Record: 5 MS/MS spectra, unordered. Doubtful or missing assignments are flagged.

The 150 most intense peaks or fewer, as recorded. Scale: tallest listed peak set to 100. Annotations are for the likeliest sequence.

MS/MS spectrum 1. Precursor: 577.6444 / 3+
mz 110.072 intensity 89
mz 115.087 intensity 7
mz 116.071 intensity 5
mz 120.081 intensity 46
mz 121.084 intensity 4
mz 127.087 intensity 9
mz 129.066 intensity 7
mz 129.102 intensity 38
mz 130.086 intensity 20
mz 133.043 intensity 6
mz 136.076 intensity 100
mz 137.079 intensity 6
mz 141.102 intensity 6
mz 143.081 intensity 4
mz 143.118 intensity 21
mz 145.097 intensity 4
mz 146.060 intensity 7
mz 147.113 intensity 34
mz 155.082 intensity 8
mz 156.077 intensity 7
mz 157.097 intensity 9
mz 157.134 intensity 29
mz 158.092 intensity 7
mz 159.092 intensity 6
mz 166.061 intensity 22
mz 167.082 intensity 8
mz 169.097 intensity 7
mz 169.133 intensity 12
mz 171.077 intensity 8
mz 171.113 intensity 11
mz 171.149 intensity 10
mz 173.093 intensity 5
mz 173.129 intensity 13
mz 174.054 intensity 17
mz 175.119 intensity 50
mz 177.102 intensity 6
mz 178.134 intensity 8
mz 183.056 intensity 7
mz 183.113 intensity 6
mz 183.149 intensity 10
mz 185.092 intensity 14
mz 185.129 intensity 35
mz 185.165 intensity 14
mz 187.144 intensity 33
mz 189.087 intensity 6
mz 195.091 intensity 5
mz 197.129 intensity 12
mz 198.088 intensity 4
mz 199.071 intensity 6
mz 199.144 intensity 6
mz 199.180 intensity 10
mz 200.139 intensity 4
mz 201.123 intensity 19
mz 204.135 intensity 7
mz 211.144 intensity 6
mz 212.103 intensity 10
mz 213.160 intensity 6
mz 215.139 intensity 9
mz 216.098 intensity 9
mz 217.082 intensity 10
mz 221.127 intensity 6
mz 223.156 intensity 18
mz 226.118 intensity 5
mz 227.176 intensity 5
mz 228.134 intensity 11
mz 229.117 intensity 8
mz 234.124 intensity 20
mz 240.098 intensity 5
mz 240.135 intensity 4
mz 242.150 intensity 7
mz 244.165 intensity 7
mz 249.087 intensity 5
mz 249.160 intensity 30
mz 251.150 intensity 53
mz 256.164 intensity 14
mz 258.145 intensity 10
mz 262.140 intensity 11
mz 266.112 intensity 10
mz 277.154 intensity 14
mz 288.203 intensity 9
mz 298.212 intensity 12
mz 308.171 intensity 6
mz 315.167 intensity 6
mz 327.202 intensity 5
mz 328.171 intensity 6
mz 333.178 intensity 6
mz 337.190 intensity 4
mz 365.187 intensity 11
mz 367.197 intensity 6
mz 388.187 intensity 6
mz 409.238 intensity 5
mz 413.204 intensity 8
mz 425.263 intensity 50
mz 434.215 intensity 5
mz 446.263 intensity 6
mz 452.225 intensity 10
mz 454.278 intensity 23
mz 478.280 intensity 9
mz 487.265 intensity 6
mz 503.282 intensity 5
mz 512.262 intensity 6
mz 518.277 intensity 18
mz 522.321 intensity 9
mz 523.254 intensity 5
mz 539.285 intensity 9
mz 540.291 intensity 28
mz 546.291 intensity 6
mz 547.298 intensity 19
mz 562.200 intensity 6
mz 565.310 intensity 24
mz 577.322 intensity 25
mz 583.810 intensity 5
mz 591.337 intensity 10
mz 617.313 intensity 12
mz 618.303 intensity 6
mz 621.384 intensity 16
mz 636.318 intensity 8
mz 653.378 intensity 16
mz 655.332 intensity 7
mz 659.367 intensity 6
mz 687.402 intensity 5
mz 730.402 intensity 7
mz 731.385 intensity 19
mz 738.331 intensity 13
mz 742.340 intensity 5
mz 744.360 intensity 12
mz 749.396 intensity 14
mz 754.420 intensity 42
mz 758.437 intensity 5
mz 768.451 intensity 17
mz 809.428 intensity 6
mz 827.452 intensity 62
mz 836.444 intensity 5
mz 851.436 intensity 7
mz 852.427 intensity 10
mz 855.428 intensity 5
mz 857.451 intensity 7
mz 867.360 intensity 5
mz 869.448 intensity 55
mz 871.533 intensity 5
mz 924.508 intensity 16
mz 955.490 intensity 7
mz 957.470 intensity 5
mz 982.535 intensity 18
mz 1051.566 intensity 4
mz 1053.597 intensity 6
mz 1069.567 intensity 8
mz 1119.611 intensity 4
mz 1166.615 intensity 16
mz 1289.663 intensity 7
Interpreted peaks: 175.119 [y1] | 288.203 [y2] | 425.263 [y3] | 540.291 [y4] | 653.378 [y5] | 754.420 [y6] | 869.448 [y7] | 982.535 [y8] | 1069.567 [y9] | 1166.615 [y10] | 583.810 [y10++] | 809.428 [y15++] | 251.150 [b2] | 308.171 [b3] | 478.280 [b5] | 565.310 [b6] | 749.396 [b8] | 158.092 [y1-NH3] | 262.140 [y4-NH3++] | 851.436 [y7-H2O] | 852.427 [y7-NH3] | 1051.566 [y9-H2O] | 547.298 [b6-H2O] | 731.385 [b8-H2O] | 223.156 [a2] | 228.134 [int(GGL)] | 240.135 [int(GLS-H2O)] | 258.145 [int(GLS)] | 315.167 [int(GGLS)] | 413.204 [int(PSID)] | 110.072 [H immonium]
Peptide matches: {"LHGGLSPSIDTLDHIR": "99%"}
Modified residues: none | Share of listed intensity explained: 32% | Precursor neutral mass: 1729.911 Da

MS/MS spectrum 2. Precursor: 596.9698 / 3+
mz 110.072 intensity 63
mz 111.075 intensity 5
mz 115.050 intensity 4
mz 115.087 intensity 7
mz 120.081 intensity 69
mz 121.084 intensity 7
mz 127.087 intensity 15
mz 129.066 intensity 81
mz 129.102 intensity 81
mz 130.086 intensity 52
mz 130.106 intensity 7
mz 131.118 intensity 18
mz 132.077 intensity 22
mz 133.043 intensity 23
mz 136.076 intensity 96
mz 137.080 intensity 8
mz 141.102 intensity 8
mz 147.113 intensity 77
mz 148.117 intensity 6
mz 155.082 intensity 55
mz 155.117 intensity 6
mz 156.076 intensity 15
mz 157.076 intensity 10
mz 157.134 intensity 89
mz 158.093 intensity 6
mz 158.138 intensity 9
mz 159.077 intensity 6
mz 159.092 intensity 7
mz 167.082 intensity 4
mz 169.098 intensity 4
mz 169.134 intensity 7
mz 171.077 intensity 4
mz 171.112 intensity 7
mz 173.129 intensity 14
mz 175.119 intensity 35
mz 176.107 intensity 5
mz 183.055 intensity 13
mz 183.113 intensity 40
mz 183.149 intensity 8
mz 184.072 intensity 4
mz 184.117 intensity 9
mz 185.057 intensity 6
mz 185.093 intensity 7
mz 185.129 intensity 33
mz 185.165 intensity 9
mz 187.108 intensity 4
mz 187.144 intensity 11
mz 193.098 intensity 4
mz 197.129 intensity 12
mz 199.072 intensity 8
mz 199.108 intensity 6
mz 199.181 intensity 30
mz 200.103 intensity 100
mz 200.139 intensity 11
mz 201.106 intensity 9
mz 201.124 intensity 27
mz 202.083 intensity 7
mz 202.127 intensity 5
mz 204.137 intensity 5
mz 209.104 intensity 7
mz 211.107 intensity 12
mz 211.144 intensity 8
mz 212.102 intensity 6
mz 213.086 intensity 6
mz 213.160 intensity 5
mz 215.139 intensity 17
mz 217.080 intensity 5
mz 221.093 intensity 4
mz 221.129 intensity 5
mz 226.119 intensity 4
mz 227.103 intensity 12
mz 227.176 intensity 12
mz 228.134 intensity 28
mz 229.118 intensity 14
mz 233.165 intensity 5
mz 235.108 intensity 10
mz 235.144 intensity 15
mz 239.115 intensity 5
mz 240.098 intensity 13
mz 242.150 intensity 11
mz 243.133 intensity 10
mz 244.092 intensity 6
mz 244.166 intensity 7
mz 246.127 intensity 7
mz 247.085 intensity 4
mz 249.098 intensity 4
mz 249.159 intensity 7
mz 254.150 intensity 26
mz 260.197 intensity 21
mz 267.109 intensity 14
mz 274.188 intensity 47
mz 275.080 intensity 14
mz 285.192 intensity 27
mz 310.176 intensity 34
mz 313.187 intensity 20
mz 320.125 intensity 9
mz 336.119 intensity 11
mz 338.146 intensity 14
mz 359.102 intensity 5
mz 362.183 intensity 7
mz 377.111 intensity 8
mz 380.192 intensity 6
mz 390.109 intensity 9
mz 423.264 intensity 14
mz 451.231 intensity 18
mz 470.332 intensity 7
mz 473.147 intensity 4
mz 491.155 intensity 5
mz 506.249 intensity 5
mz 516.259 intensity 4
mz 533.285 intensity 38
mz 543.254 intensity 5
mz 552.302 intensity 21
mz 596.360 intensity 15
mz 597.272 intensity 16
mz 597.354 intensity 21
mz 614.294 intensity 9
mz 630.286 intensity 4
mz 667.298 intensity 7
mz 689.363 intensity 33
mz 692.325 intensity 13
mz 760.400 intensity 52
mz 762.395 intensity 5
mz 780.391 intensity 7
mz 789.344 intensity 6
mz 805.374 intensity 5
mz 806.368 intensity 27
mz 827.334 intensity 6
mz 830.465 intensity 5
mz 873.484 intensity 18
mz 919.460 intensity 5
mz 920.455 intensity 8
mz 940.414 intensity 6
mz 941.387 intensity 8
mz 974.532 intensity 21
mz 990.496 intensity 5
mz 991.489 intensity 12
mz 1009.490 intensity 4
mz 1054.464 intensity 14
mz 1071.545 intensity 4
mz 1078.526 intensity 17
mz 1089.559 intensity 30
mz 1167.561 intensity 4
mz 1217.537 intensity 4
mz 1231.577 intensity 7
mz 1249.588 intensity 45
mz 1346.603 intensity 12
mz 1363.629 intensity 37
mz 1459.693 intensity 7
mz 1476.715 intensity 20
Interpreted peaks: 147.113 [y1] | 310.176 [y2] | 423.264 [y3] | 552.302 [y4] | 689.363 [y5] | 760.400 [y6] | 873.484 [y7] | 974.532 [y8] | 1089.559 [y9] | 1249.588 [y10] | 1363.629 [y11] | 1476.715 [y12] | 129.066 [b2] | 200.103 [b3] | 313.187 [b4] | 129.102 [y1-H2O] | 130.086 [y1-NH3] | 1071.545 [y9-H2O] | 1231.577 [y10-H2O] | 1346.603 [y11-NH3] | 1459.693 [y12-NH3] | 285.192 [a4] | 338.146 [int(AHE)] | 359.102 [int(C(+57.02)DT-H2O)] | 362.183 [int(HEL-H2O)] | 377.111 [int(C(+57.02)DT)] | 380.192 [int(HEL)] | 390.109 [int(NC(+57.02)D)] | 451.231 [int(IAHE)] | 491.155 [int(NC(+57.02)DT)] | 543.254 [int(HELY)] | 110.072 [H immonium] | 133.043 [C(cam) immonium] | 136.076 [Y immonium] | 111.075 [H immonium isotope] | 130.106 [y1-H2O isotope] | 137.080 [Y immonium isotope] | 148.117 [y1 isotope] | 201.106 [b3 isotope]
Peptide matches: {"GAAILNC(+57.02)DTIAHELYK": "99%"}
Modified residues: carbamidomethylation on C7 | Share of listed intensity explained: 44% | Precursor neutral mass: 1787.888 Da

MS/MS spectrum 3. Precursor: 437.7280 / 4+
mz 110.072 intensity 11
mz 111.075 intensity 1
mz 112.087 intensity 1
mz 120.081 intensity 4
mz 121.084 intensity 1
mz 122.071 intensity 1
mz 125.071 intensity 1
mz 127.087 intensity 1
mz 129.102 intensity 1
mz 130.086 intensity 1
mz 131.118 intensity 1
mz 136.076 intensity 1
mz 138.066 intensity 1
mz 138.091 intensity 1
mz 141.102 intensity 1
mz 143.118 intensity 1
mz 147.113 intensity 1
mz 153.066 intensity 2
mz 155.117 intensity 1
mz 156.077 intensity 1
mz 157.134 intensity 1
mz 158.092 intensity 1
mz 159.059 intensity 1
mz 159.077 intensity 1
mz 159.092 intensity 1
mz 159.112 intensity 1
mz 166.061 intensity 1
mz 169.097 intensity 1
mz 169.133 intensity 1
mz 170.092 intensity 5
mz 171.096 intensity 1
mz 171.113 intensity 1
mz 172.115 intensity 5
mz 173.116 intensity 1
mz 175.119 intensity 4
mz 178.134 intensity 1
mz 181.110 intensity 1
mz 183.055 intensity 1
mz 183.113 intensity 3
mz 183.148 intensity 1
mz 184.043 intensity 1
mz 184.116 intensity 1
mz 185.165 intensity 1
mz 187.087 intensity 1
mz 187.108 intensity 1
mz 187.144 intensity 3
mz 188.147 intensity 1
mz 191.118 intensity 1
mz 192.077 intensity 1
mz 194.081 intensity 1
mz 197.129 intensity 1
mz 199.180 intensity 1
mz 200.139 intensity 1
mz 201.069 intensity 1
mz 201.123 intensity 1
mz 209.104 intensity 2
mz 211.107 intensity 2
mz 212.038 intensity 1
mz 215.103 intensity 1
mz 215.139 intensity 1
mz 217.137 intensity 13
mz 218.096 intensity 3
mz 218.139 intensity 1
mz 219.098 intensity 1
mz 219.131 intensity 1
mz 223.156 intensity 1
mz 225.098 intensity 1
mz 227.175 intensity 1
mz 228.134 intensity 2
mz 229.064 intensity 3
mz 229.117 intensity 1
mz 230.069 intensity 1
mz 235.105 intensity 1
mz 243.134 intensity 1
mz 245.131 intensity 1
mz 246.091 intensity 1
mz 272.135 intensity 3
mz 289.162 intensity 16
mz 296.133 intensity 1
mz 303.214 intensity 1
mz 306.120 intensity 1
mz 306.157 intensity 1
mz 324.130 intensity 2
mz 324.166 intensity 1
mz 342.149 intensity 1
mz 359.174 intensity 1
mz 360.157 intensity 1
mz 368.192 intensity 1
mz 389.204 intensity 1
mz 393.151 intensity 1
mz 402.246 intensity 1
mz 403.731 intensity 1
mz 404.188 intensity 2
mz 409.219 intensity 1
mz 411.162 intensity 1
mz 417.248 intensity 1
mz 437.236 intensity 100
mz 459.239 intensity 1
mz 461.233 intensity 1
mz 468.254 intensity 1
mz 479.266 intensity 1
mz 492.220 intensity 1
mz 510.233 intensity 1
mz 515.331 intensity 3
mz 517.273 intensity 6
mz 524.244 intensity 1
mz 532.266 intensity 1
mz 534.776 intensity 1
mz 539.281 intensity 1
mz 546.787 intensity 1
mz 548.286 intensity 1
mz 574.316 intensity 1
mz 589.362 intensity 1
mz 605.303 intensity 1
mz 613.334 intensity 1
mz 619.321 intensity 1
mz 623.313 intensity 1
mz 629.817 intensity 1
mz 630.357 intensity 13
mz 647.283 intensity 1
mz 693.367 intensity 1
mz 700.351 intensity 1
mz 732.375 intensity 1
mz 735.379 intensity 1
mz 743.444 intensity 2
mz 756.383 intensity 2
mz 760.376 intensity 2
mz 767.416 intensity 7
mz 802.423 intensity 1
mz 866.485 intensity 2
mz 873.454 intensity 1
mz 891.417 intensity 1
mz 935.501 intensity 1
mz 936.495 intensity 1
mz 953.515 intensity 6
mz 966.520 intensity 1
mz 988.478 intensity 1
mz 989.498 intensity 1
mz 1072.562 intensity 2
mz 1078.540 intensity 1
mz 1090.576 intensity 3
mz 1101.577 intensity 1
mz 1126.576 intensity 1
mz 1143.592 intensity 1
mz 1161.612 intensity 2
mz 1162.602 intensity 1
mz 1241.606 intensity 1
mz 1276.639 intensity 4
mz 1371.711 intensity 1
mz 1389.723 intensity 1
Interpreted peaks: 175.119 [y1] | 289.162 [y2] | 404.188 [y3] | 517.273 [y4] | 630.357 [y5] | 767.416 [y6] | 866.485 [y7] | 953.515 [y8] | 1090.576 [y9] | 1161.612 [y10] | 1276.639 [y11] | 1389.723 [y12] | 246.091 [b2] | 359.174 [b3] | 158.092 [y1-NH3] | 272.135 [y2-NH3] | 613.334 [y5-NH3] | 935.501 [y8-H2O] | 936.495 [y8-NH3] | 468.254 [y8-H2O++] | 1072.562 [y9-H2O] | 1143.592 [y10-H2O] | 629.817 [y11-H2O++] | 1371.711 [y12-H2O] | 229.064 [b2-NH3] | 342.149 [b3-NH3] | 218.096 [a2] | 159.112 [int(SV-CO)] | 169.097 [int(SV-H2O)] | 181.110 [int(AH-CO)] | 187.108 [int(SV)] | 199.180 [int(LI-CO)] | 200.139 [int(NL-CO)] | 201.123 [int(ID-CO)] | 209.104 [int(AH)] | 225.098 [int(HS)] | 227.175 [int(LI)] | 228.134 [int(NL)] | 229.117 [int(ID)] | 296.133 [int(AHS)] | 306.157 [int(HSV-H2O)] | 324.130 [int(DAH)] | 324.166 [int(HSV)] | 411.162 [int(DAHS)] | 110.072 [H immonium] | 112.087 [R-NH3 immonium] | 111.075 [H immonium isotope] | 219.098 [a2 isotope] | 230.069 [b2-NH3 isotope]
Peptide matches: {"MNLIDAHSVHILDNR": "85%", "LNMIDAHSVHILDNR": "5%"}
Another sequence also explains some of the peaks.
Modified residues: none | Share of listed intensity explained: 37% | Precursor neutral mass: 1746.883 Da

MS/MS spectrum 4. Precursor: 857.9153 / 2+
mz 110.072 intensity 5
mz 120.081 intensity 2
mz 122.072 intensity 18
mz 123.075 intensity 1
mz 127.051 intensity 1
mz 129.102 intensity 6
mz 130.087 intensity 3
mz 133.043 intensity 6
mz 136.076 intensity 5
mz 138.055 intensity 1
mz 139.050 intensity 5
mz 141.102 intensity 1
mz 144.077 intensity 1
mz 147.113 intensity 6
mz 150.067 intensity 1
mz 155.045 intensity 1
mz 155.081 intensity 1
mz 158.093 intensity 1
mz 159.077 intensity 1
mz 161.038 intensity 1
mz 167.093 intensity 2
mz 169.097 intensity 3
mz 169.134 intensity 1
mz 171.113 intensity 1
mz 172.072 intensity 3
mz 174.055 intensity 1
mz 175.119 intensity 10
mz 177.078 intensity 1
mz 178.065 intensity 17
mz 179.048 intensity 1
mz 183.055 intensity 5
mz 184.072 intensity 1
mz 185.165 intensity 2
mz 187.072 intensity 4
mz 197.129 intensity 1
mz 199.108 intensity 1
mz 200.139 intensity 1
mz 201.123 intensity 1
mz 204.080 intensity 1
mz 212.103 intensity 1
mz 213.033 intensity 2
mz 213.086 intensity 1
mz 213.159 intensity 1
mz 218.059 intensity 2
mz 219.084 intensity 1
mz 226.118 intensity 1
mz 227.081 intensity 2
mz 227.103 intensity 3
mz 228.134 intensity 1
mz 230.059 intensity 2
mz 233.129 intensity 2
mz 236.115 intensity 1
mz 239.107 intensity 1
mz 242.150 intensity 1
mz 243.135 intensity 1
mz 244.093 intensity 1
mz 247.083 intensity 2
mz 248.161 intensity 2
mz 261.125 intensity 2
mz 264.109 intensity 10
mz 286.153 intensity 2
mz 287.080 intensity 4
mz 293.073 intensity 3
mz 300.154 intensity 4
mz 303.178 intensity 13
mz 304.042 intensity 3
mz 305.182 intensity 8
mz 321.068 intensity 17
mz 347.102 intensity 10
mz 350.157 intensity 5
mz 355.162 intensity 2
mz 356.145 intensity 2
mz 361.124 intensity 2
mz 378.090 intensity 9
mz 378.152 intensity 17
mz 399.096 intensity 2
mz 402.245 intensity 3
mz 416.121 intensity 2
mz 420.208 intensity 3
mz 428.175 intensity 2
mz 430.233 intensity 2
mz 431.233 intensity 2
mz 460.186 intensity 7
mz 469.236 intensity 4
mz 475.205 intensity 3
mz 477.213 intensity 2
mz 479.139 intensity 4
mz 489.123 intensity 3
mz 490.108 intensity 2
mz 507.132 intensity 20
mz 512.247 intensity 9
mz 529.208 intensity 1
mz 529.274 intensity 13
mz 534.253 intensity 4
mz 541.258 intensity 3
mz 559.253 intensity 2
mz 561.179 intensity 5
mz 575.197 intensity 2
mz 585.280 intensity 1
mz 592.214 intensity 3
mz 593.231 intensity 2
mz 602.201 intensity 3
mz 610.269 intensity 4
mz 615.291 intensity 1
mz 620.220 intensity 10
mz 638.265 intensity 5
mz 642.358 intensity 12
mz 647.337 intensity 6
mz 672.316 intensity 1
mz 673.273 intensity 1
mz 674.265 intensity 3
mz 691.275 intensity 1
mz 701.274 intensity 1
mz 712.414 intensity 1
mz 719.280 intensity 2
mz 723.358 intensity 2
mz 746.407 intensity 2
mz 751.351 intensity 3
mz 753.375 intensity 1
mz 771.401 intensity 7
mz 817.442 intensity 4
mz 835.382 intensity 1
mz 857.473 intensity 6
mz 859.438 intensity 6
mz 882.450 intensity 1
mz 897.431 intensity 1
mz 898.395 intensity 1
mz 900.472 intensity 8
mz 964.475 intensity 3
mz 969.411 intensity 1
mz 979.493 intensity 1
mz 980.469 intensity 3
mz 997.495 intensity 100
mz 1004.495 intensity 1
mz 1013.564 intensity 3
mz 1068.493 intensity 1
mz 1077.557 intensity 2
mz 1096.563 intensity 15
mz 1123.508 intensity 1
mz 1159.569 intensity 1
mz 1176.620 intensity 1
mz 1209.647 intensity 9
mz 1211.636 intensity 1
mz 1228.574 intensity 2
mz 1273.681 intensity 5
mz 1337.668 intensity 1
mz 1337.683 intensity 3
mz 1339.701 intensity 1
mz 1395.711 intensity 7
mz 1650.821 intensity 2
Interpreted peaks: 147.113 [y1] | 248.161 [y2] | 305.182 [y3] | 420.208 [y4] | 534.253 [y5] | 647.337 [y6] | 746.407 [y7] | 817.442 [y8] | 898.395 [b7] | 1068.493 [b9] | 129.102 [y1-H2O] | 130.087 [y1-NH3] | 110.072 [H immonium] | 136.076 [Y immonium]
Peptide matches: {"(+27.99)-HNNPYIMAVLNDGTK": "40%"}
Precursor neutral mass: 1713.816 Da

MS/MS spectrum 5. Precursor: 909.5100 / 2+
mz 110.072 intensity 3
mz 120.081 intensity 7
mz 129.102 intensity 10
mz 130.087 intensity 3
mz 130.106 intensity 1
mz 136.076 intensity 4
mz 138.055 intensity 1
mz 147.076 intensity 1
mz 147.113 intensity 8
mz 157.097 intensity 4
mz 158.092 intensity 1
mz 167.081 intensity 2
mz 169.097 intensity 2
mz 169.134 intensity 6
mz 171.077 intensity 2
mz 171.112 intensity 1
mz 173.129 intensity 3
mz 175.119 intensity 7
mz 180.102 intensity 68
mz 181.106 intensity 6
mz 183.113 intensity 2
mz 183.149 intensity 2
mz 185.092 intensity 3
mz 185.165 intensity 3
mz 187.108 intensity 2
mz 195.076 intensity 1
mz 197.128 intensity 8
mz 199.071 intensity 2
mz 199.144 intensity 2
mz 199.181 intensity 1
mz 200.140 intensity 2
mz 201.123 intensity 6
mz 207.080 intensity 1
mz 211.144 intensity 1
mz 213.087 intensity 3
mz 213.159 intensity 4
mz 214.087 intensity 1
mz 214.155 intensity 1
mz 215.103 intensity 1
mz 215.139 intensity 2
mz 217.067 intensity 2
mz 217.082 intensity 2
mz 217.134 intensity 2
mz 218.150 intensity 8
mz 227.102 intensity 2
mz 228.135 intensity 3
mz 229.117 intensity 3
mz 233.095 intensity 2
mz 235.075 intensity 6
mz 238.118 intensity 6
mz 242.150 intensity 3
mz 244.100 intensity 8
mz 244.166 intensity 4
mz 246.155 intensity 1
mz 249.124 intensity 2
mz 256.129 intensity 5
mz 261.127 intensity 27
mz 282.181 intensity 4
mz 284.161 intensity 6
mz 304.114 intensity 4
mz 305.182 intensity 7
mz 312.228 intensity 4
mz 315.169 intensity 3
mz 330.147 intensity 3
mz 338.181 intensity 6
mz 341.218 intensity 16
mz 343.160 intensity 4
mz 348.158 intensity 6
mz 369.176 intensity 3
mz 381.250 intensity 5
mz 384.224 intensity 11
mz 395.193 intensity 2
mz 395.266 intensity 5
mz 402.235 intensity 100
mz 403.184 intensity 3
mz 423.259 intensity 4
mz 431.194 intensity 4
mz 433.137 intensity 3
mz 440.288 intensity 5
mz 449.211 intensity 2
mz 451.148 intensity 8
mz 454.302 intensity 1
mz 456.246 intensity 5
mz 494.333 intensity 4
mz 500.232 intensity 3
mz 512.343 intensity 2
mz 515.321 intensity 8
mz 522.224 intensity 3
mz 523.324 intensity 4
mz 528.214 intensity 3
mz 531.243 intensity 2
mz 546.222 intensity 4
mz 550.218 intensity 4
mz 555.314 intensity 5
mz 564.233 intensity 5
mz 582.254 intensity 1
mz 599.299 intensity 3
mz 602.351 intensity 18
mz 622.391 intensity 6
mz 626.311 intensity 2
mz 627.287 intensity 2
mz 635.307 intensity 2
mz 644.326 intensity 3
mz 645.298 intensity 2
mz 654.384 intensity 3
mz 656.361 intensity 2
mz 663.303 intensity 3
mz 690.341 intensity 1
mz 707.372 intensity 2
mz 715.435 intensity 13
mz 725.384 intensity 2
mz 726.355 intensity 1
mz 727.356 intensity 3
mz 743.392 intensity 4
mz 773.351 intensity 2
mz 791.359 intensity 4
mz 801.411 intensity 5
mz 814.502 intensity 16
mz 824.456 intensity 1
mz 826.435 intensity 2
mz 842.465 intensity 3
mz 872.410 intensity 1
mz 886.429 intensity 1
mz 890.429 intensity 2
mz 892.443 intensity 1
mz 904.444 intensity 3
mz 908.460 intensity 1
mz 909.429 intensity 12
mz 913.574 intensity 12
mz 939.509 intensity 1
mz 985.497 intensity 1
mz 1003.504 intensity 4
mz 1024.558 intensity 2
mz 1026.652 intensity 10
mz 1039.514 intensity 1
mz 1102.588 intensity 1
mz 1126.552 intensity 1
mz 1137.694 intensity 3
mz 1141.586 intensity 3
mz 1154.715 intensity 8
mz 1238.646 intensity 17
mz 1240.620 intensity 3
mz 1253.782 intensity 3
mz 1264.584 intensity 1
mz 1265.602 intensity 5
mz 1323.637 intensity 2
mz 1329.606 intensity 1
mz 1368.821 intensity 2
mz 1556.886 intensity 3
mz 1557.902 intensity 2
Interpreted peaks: 147.113 [y1] | 218.150 [y2] | 305.182 [y3] | 402.235 [y4] | 515.321 [y5] | 602.351 [y6] | 715.435 [y7] | 814.502 [y8] | 913.574 [y9] | 1026.652 [y10] | 1154.715 [y11] | 1253.782 [y12] | 1368.821 [y13] | 1556.886 [y15] | 261.127 [b2] | 348.158 [b3] | 449.211 [b4] | 564.233 [b5] | 663.303 [b6] | 791.359 [b7] | 904.444 [b8] | 1003.504 [b9] | 1102.588 [b10] | 129.102 [y1-H2O] | 130.087 [y1-NH3] | 200.140 [y2-H2O] | 201.123 [y2-NH3] | 384.224 [y4-H2O] | 1137.694 [y11-NH3] | 197.128 [b2-CH4SO] | 284.161 [b3-CH4SO] | 330.147 [b3-H2O] | 431.194 [b4-H2O] | 500.232 [b5-CH4SO] | 546.222 [b5-H2O] | 599.299 [b6-CH4SO] | 645.298 [b6-H2O] | 773.351 [b7-H2O] | 886.429 [b8-H2O] | 939.509 [b9-CH4SO] | 985.497 [b9-H2O] | 635.307 [a6] | 157.097 [int(PS-CO)] | 167.081 [int(PS-H2O)] | 183.149 [int(IP-CO)] | 185.092 [int(PS)] | 185.165 [int(LV-CO)] | 187.108 [int(DV-CO)] | 199.071 [int(TD-H2O)] | 199.144 [int(VV)] | 207.080 [int(M(+15.99)S-CO)] | 211.144 [int(IP)] | 213.159 [int(LV)] | 214.155 [int(QL-CO)] | 215.103 [int(DV)] | 217.082 [int(TD)] | 228.135 [int(VQ)] | 235.075 [int(M(+15.99)S)] | 238.118 [int(PSA-H2O)] | 242.150 [int(QL)] | 256.129 [int(PSA)] | 304.114 [int(STD)] | 312.228 [int(LVV)] | 341.218 [int(VQL)] | 343.160 [int(DVQ)] | 403.184 [int(STDV)] | 440.288 [int(VQLV)] | 451.148 [int(M(+15.99)STD)] | 456.246 [int(DVQL)] | 130.106 [y1-H2O isotope] | 1557.902 [y15 isotope]
Peptide matches: {"IM(+15.99)STDVQLVVISIPSAK via the M+1 peak": "99%"}
Modified residues: oxidation on M2 | Share of listed intensity explained: 59% | Precursor neutral mass: 1817.005 Da (M+1 peak)

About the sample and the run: The study's record names Spodoptera frugiperda and Trichoplusia ni. Proteins were subjected to digestion with trypsin. Processing: isotope clusters collapsed and converted to charge 1; other peaks left as measured.